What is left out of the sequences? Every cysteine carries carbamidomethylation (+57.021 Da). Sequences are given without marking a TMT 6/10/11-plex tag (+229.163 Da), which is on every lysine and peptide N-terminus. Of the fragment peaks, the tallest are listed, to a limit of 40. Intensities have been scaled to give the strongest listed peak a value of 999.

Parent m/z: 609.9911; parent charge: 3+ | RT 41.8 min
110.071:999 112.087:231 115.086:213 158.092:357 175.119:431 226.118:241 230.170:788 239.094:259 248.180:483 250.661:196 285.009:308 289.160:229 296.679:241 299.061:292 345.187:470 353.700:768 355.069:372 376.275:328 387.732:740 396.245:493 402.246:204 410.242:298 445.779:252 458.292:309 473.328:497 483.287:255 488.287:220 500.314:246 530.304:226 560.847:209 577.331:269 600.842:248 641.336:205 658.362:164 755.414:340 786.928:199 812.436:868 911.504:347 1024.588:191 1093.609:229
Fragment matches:
175.12: y1 +R
289.16: y3 +GG
402.25: y4 +L
530.30: y5 +Q
658.36: y6 +Q
755.41: y7 +P
812.44: y8 +G
911.50: y9 +V
1024.59: y10 +L
500.31: b2 +NR
250.66: b2²⁺
158.09: y1-NH3
641.34: y6-NH3
1093.61: y11-H3PO4
483.29: b2-NH3
353.70: b4-H3PO4²⁺
410.24: b5-H3PO4²⁺
488.29: b7-H3PO4²⁺
600.84: b9-H3PO4²⁺
577.33: prec-H3PO4³⁺
226.12: PQ internal
110.07: imm. H
112.09: imm. R-NH3
230.17: tag ion
Peptide: NRHS(ph)LVGPQQLGGR, near certain
Modified residues: phosphorylation on S4; Backbone bonds with an ion: 10 of 13; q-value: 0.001; Source protein: SH3KBP1-binding protein 1 (SHKBP1, Q8TBC3); Protein positions: 141-154; Species: Homo sapiens; Residues whose order the peaks leave open: N1-R2, H3-S4

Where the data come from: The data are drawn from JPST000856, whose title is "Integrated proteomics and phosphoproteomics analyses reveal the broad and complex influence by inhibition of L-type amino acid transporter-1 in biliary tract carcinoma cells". Sample source (organism): Homo sapiens. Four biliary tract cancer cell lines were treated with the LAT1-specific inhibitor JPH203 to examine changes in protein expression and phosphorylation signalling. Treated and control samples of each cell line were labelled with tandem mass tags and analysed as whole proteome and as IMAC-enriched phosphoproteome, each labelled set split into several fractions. Sample conditions: strain: KKU-100; material: biliary tract cancer cells; extract: IMAC phosphopeptide enrichment. Digested with trypsin. The mass spectrometer was Q Exactive.